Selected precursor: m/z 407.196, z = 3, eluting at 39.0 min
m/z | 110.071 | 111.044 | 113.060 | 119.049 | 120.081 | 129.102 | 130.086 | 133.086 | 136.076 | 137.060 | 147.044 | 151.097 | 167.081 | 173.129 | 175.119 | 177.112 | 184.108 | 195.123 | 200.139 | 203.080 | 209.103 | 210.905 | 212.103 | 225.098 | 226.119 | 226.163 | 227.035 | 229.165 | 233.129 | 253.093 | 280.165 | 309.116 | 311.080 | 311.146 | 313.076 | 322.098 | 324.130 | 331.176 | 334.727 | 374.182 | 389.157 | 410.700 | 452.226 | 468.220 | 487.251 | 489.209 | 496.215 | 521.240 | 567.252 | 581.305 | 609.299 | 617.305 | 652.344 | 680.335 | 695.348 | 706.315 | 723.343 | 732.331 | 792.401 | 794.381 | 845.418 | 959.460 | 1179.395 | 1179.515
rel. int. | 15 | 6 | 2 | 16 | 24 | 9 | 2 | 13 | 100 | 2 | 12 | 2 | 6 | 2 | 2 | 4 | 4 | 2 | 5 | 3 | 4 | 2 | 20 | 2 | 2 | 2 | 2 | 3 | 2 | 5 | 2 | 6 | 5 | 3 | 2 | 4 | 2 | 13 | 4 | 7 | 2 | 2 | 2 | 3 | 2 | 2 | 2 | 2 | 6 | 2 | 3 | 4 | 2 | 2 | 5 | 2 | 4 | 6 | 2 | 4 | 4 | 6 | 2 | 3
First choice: YPNIDKDHAF (99%)
Modifications: none; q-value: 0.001; Source protein: Signal transducer and activator of transcription 1-alpha/beta (STAT1, P42224); Protein's organism: Homo sapiens; Measured neutral mass: 1218.566 Da; Order taken from the database: Y1-P2, H8-F10
Annotation: Y immonium at 136.076 | F immonium at 120.081 | internal PN at 212.103 | H immonium at 110.071 | y_3 at 374.182 | y_6 at 732.331 | y_8 at 959.460 | internal DH at 253.093 | internal HA at 209.103 | internal PN-CO at 184.108 | y_5 at 617.305 | y_7 at 845.418 | internal KDHA at 452.226 | internal DH-CO at 225.098 | internal DHA at 324.130 | y_4 at 489.209 | internal DKDH at 496.215 | a_2 at 233.129

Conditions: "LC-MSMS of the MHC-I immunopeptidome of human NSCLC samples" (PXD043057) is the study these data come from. The sample was prepared from Homo sapiens. No digest: the peptides were measured without adding a protease. Analysis was carried out on orbitrap.